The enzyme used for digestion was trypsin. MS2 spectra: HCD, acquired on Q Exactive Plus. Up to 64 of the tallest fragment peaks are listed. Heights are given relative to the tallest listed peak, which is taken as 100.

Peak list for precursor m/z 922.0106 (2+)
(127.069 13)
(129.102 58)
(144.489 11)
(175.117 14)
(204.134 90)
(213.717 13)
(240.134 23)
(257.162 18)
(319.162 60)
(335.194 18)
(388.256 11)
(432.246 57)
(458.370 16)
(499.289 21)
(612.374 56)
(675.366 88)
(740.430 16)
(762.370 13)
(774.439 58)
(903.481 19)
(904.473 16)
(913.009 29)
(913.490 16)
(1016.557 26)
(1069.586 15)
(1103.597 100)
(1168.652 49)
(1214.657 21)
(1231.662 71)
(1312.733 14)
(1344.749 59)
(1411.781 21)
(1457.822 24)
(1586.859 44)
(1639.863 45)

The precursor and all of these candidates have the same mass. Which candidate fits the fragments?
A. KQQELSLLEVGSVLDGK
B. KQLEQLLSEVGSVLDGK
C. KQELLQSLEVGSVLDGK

C.

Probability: 99%
Labelled peaks: 1103.597: y11 | 204.134: y2 | 675.366: y7 | 1231.662: y12 | 319.162: y3 | 1344.749: y13 | 129.102: y1-18 | 774.439: y8 | 432.246: y4 | 612.374: b5 | 1168.652: b10 | 1586.859: y15 | 913.009: parent-18(2+) | 1016.557: y10 | 1457.822: y14 | 240.134: b2-17 | 1411.781: b13 | 499.289: b4 | 903.481: y9 | 257.162: b2 | 740.430: b6 | 913.490: parent-17(2+) | 1069.586: b9 | 1312.733: b12